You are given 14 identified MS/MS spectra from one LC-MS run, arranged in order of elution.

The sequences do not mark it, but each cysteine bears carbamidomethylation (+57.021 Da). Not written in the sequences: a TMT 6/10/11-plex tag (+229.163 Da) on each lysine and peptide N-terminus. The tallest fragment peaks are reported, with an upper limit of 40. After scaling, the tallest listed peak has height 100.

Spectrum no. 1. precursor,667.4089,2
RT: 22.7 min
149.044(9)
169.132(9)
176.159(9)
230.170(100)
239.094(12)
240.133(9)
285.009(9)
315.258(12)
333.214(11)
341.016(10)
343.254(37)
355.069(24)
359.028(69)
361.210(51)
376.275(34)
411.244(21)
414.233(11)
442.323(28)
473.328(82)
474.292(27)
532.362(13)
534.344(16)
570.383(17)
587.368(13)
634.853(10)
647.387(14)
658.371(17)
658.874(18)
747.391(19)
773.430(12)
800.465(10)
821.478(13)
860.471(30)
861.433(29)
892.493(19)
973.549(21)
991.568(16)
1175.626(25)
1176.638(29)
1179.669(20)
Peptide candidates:
1. LVTQESAK | 99%
Mods: only the fixed ones; Calculated monoisotopic mass: 1332.8019 Da; Explained intensity: 32%; Neutral mass: 1332.803 Da
Ion assignments: 376.275 [y1+ +K] | 534.344 [y3+ +SA] | 892.493 [y6+ +TQE] | 991.568 [y7+ +V] | 343.254 [b1+ +L] | 442.323 [b2+ +V] | 800.465 [b5+ +TQE] | 773.430 [y5-H2O+] | 973.549 [y7-H2O+] | 315.258 [a1+] | 230.170 [whole tag]
Further peaks fit a co-eluting peptide: MISGENPK (2+, m/z 667.38): 473.328 [y2+] | 474.292 [b2+] | 587.368 [y3+] | 747.391 [b5+] | 860.471 [y6+] | 861.433 [b6+]

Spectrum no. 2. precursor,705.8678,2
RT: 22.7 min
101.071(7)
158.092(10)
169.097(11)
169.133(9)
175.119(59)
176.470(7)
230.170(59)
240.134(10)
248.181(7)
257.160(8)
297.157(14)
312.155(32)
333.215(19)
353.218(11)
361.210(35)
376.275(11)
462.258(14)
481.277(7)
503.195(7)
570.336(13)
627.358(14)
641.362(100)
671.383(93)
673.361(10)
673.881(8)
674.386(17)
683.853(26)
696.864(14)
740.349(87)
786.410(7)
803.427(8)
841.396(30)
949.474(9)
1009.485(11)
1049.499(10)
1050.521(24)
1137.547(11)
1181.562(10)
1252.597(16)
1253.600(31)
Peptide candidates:
1. MTYDTPAQVR | 99%
Mods: only the fixed ones; Calculated monoisotopic mass: 1409.7176 Da; Explained intensity: 60%; Neutral mass: 1409.721 Da
Ion assignments: 175.119 [y1+ +R] | 570.336 [y5+] | 671.383 [y6+ +T] | 786.410 [y7+ +D] | 949.474 [y8+ +Y] | 1050.521 [y9+ +T] | 361.210 [b1+ +M] | 462.258 [b2+ +T] | 740.349 [b4+ +YD] | 841.396 [b5+ +T] | 1009.485 [b7+ +PA] | 1137.547 [b8+ +Q] | 158.092 [y1-NH3+] | 257.160 [y2-NH3+] | 333.215 [a1+] | 696.864 [precursor-H2O++] | 169.097 [internal PA] | 297.157 [internal PAQ] | 101.071 [immonium Q] | 230.170 [whole tag]

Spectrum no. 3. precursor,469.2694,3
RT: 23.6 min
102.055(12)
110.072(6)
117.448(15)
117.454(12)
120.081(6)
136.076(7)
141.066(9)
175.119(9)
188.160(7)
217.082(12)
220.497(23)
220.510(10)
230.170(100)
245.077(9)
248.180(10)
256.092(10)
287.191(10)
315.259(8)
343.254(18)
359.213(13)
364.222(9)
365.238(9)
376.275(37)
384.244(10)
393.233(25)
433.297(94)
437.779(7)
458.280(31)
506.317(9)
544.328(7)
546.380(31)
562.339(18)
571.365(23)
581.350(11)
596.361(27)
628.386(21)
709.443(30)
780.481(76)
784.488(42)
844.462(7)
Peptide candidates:
1. EVLGTDEGK | 99%
Mods: only the fixed ones; Calculated monoisotopic mass: 1404.7866 Da; Explained intensity: 44%; Neutral mass: 1404.786 Da
Ion assignments: 376.275 [y1+ +K] | 433.297 [y2+ +G] | 562.339 [y3+ +E] | 359.213 [b1+ +E] | 458.280 [b2+ +V] | 571.365 [b3+ +L] | 628.386 [b4+ +G] | 844.462 [b6+ +TD] | 544.328 [y3-H2O+] | 102.055 [immonium E] | 230.170 [whole tag]

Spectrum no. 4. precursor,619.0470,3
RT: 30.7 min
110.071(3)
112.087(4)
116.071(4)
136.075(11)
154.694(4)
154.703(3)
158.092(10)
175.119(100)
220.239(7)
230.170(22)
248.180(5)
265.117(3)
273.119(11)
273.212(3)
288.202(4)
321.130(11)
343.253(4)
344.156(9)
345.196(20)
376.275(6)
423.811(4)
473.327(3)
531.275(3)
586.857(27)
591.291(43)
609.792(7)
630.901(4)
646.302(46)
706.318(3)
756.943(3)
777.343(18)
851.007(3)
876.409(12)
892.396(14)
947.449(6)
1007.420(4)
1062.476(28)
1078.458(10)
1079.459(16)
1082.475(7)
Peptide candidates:
1. LHDLEGDLKK | 90%
Mods: only the fixed ones; Calculated monoisotopic mass: 1854.1183 Da; Explained intensity: 9%; Neutral mass: 1854.119 Da
Ion assignments: 376.275 [y1+ +K] | 423.811 [y3++ +LK] | 630.901 [y7++] | 756.943 [y9++ +HD] | 343.253 [b1+ +L] | 110.071 [immonium H] | 230.170 [whole tag]
Further peaks fit a co-eluting peptide: DWDMVADR (2+, m/z 618.80): 175.119 [y1+] | 531.275 [b2+] | 591.291 [y5+] | 646.302 [b3+] | 706.318 [y6+] | 777.343 [b4+] | 876.409 [b5+] | 892.396 [y7+] | 947.449 [b6+] | 1062.476 [b7+]

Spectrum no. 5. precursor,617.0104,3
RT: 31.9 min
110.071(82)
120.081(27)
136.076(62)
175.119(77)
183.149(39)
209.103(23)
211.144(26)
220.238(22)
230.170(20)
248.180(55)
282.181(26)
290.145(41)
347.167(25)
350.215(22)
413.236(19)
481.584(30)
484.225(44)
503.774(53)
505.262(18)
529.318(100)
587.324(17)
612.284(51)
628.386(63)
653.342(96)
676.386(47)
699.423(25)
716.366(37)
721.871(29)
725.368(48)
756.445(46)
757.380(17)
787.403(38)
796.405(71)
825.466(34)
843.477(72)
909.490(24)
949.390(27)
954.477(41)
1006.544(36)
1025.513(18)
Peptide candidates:
1. IGEVAGSPLAIQHGDR | 99%
Mods: only the fixed ones; Calculated monoisotopic mass: 1848.0057 Da; Explained intensity: 63%; Neutral mass: 1848.009 Da
Ion assignments: 175.119 [y1+ +R] | 290.145 [y2+ +D] | 347.167 [y3+ +G] | 484.225 [y4+ +H] | 612.284 [y5+ +Q] | 725.368 [y6+ +I] | 796.405 [y7+ +A] | 909.490 [y8+ +L] | 1006.544 [y9+ +P] | 503.774 [y9++] | 529.318 [b3+ +IGE] | 628.386 [b4+ +V] | 699.423 [b5+ +A] | 756.445 [b6+ +G] | 843.477 [b7+ +S] | 716.366 [y14-H2O++] | 825.466 [b7-H2O+] | 183.149 [internal PL-CO] | 211.144 [internal PL] | 282.181 [internal PLA] | 110.071 [immonium H] | 230.170 [whole tag]

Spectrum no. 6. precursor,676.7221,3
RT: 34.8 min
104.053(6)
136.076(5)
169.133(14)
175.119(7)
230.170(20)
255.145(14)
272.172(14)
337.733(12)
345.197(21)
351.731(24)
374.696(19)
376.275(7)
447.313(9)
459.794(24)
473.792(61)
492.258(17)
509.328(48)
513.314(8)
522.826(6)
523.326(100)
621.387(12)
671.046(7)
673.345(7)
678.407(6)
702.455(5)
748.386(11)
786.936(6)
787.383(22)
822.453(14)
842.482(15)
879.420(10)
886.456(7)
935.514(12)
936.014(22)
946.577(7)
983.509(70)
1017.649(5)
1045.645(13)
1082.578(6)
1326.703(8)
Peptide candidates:
1. DKPFVPVNCGAIPR | 99%
Mods: only the fixed ones; Calculated monoisotopic mass: 2027.1392 Da; Explained intensity: 71%; Neutral mass: 2027.144 Da
Ion assignments: 175.119 [y1+ +R] | 272.172 [y2+ +P] | 513.314 [y5+ +GAI] | 673.345 [y6+ +C] | 787.383 [y7+ +N] | 886.456 [y8+ +V] | 983.509 [y9+ +P] | 492.258 [y9++] | 1082.578 [y10+ +V] | 1326.703 [y12+ +PF] | 842.482 [y13++ +K] | 345.197 [b1+ +D] | 702.455 [b2+ +K] | 351.731 [b2++] | 946.577 [b4+ +PF] | 473.792 [b4++] | 1045.645 [b5+ +V] | 523.326 [b5++] | 621.387 [b7++ +PV] | 678.407 [b8++ +N] | 786.936 [b10++ +CG] | 822.453 [b11++ +A] | 255.145 [y2-NH3+] | 1017.649 [a5+] | 671.046 [precursor-NH3+++] | 230.170 [whole tag]

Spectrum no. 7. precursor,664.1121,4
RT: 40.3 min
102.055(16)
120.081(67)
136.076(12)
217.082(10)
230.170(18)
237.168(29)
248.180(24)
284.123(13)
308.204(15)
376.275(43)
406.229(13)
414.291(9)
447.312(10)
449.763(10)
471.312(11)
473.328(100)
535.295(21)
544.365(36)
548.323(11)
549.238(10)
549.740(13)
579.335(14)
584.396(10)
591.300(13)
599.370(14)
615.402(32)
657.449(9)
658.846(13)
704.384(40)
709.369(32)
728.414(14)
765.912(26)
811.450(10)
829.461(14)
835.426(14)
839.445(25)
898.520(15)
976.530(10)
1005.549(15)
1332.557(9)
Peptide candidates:
1. ALGLENANGALVANAM[Oxidation]PGEPAAK | 90%
Mods: oxidation on M16; Calculated monoisotopic mass: 2652.4311 Da; Explained intensity: 23%; Neutral mass: 2652.419 Da
Ion assignments: 376.275 [y1+ +K] | 447.312 [y2+ +A] | 615.402 [y4+ +PA] | 308.204 [y4++] | 449.763 [y7++ +PGE] | 414.291 [b2+ +AL] | 471.312 [b3+ +G] | 584.396 [b4+ +L] | 898.520 [b7+ +ENA] | 102.055 [immonium E] | 230.170 [whole tag]

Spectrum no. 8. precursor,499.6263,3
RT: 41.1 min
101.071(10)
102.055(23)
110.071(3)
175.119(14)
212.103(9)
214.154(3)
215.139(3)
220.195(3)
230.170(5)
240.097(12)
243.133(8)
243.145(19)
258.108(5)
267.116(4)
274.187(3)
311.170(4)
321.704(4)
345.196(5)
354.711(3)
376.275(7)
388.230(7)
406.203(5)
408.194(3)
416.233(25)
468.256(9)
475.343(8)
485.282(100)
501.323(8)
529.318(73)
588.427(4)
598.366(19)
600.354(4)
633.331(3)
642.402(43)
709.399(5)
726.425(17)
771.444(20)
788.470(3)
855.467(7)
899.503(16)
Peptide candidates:
1. DAILEQLPNVR | 99%
Mods: only the fixed ones; Calculated monoisotopic mass: 1495.8561 Da; Explained intensity: 89%; Neutral mass: 1495.857 Da
Ion assignments: 175.119 [y1+ +R] | 274.187 [y2+ +V] | 388.230 [y3+ +N] | 485.282 [y4+ +P] | 243.145 [y4++] | 598.366 [y5+ +L] | 726.425 [y6+ +Q] | 855.467 [y7+ +E] | 345.196 [b1+ +D] | 416.233 [b2+ +A] | 529.318 [b3+ +I] | 642.402 [b4+ +L] | 771.444 [b5+ +E] | 899.503 [b6+ +Q] | 468.256 [y4-NH3+] | 709.399 [y6-NH3+] | 501.323 [a3+] | 212.103 [internal PN] | 215.139 [internal LE-CO] | 240.097 [internal EQ-H2O] | 243.133 [internal LE] | 258.108 [internal EQ] | 311.170 [internal PNV] | 101.071 [immonium Q] | 102.055 [immonium E] | 230.170 [whole tag]

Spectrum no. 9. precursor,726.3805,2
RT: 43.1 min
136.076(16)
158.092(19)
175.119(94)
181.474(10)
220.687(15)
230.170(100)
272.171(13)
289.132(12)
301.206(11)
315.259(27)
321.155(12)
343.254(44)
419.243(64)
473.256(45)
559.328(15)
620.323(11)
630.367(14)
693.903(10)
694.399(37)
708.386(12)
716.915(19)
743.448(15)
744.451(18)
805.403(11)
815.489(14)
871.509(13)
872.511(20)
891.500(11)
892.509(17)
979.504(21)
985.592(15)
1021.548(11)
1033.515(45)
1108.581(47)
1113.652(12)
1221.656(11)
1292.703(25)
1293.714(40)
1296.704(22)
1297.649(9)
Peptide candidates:
1. AGDFANLDLMR | 99%
Mods: only the fixed ones; Calculated monoisotopic mass: 1450.7441 Da; Explained intensity: 44%; Neutral mass: 1450.746 Da
Ion assignments: 175.119 [y1+ +R] | 419.243 [y3+ +LM] | 979.504 [y8+] | 301.206 [b1+ +A] | 473.256 [b3+ +GD] | 620.323 [b4+ +F] | 805.403 [b6+ +AN] | 1033.515 [b8+ +LD] | 158.092 [y1-NH3+] | 289.132 [y2-NH3+] | 230.170 [whole tag]
Further peaks fit a co-eluting peptide: LSEALAGLQYR (2+, m/z 725.42): 559.328 [b3+] | 630.367 [b4+] | 743.448 [b5+] | 871.509 [b7+] | 891.500 [y8+]

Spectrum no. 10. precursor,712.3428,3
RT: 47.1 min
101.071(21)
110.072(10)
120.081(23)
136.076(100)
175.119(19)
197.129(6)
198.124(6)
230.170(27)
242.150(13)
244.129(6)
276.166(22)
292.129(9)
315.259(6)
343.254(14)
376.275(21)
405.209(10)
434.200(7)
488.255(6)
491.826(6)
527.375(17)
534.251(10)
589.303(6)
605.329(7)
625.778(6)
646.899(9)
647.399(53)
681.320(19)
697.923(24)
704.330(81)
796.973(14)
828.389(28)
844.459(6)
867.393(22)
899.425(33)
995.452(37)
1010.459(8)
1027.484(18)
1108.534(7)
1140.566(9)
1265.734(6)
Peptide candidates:
1. EETDYQLQAFFEETR | 99%
Mods: only the fixed ones; Calculated monoisotopic mass: 2134.0058 Da; Explained intensity: 70%; Neutral mass: 2134.007 Da
Ion assignments: 175.119 [y1+ +R] | 276.166 [y2+ +T] | 405.209 [y3+ +E] | 534.251 [y4+ +E] | 681.320 [y5+ +F] | 828.389 [y6+ +F] | 899.425 [y7+ +A] | 1027.484 [y8+ +Q] | 1140.566 [y9+ +L] | 488.255 [b2+ +EE] | 589.303 [b3+ +T] | 704.330 [b4+ +D] | 867.393 [b5+ +Y] | 995.452 [b6+ +Q] | 1108.534 [b7+ +L] | 1010.459 [y8-NH3+] | 242.150 [internal QL] | 292.129 [internal YQ] | 101.071 [immonium Q] | 120.081 [immonium F] | 136.076 [immonium Y] | 230.170 [whole tag]

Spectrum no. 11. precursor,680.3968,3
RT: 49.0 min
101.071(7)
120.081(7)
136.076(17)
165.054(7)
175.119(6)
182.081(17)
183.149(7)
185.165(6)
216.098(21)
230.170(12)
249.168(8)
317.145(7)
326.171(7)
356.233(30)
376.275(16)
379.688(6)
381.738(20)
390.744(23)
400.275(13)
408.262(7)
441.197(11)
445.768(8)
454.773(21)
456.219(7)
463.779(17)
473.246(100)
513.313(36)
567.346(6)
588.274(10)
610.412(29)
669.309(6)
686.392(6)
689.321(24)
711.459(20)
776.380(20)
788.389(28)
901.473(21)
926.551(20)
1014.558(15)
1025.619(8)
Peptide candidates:
1. VAPLTSQVLLVTDPNSR | 99%
Mods: only the fixed ones; Calculated monoisotopic mass: 2038.1625 Da; Explained intensity: 53%; Neutral mass: 2038.169 Da
Ion assignments: 175.119 [y1+ +R] | 473.246 [y4+ +PNS] | 588.274 [y5+ +D] | 689.321 [y6+ +T] | 788.389 [y7+ +V] | 901.473 [y8+ +L] | 1014.558 [y9+ +L] | 400.275 [b2+ +VA] | 610.412 [b4+ +PL] | 711.459 [b5+ +T] | 926.551 [b7+ +SQ] | 1025.619 [b8+ +V] | 456.219 [y4-NH3+] | 216.098 [internal SQ] | 317.145 [internal TSQ] | 101.071 [immonium Q] | 230.170 [whole tag]

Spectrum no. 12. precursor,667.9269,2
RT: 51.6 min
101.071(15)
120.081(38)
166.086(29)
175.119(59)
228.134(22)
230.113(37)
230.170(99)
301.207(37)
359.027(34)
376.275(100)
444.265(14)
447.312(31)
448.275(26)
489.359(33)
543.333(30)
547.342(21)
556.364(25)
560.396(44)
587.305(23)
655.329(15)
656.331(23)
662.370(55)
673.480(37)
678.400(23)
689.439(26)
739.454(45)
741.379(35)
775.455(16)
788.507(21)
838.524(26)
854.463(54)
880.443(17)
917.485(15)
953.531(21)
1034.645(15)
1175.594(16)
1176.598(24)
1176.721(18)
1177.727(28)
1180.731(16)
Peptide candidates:
1. AFVDLLAK | 99%
Mods: only the fixed ones; Calculated monoisotopic mass: 1333.8375 Da; Explained intensity: 43%; Neutral mass: 1333.839 Da
Ion assignments: 376.275 [y1+ +K] | 447.312 [y2+ +A] | 560.396 [y3+ +L] | 673.480 [y4+ +L] | 788.507 [y5+ +D] | 1034.645 [y7+ +FV] | 301.207 [b1+ +A] | 448.275 [b2+ +F] | 547.342 [b3+ +V] | 662.370 [b4+ +D] | 775.455 [b5+ +L] | 120.081 [immonium F] | 230.170 [whole tag]
Further peaks fit a co-eluting peptide: VDVPVVSDCLEALK (3+, m/z 668.05): 444.265 [b2+] | 489.359 [y2+] | 543.333 [b3+] | 689.439 [y4+] | 739.454 [b5+] | 838.524 [b6+]

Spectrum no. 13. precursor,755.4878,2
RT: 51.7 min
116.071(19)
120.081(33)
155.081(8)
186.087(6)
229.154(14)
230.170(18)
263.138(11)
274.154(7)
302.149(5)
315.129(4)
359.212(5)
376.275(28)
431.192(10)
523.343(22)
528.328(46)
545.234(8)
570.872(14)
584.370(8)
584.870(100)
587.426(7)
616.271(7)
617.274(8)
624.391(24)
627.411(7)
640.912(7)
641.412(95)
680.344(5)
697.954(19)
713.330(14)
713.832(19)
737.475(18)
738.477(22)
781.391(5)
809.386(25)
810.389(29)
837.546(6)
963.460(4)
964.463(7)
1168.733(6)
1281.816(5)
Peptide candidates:
1. KPLEEIILP | 99%
Mods: only the fixed ones; Calculated monoisotopic mass: 1508.9584 Da; Explained intensity: 48%; Neutral mass: 1508.961 Da
Ion assignments: 116.071 [y1+ +P] | 229.154 [y2+ +L] | 584.370 [y5+ +EII] | 587.426 [b1+ +K] | 528.328 [b5++] | 1168.733 [b6+ +I] | 584.870 [b6++] | 1281.816 [b7+ +I] | 641.412 [b7++] | 697.954 [b8++ +L] | 230.170 [whole tag]
Further peaks fit a co-eluting peptide: EFSSEPGFENAVLTFK (3+, m/z 754.07): 376.275 [y1+] | 523.343 [y2+] | 624.391 [y3+] | 680.344 [b4+] | 737.475 [y4+] | 809.386 [b5+] | 963.460 [b7+]

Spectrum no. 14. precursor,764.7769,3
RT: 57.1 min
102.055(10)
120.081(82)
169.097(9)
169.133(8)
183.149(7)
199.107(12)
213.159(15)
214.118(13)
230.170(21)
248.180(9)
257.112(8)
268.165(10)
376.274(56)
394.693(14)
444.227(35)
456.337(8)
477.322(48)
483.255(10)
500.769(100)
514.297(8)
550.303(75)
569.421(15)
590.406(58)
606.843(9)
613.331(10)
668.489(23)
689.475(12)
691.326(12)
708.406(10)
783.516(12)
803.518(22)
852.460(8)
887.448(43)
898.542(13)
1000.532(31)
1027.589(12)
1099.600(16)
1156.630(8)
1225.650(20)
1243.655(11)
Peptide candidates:
1. LILVDDEESFVNVLTK | 99%
Mods: only the fixed ones; Calculated monoisotopic mass: 2291.3030 Da; Explained intensity: 51%; Neutral mass: 2291.309 Da
Ion assignments: 376.274 [y1+ +K] | 477.322 [y2+ +T] | 590.406 [y3+ +L] | 689.475 [y4+ +V] | 803.518 [y5+ +N] | 456.337 [b2+ +LI] | 569.421 [b3+ +L] | 668.489 [b4+ +V] | 783.516 [b5+ +D] | 898.542 [b6+ +D] | 1027.589 [b7+ +E] | 1156.630 [b8+ +E] | 1243.655 [b9+ +S] | 1225.650 [b9-H2O+] | 213.159 [internal LV] | 214.118 [internal VN] | 102.055 [immonium E] | 120.081 [immonium F] | 230.170 [whole tag]

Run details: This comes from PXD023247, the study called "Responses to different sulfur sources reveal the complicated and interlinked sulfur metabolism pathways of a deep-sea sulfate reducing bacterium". In terms of species, the sample is from Oceanidesulfovibrio marinus. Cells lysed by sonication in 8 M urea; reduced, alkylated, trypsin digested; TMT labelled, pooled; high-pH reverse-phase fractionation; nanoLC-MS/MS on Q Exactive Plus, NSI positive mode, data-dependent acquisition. Conditions of this sample: run type: fraction series; strain: CS1; material: cells. Proteolysis: trypsin. How were the spectra acquired? On Q Exactive Plus, using HCD.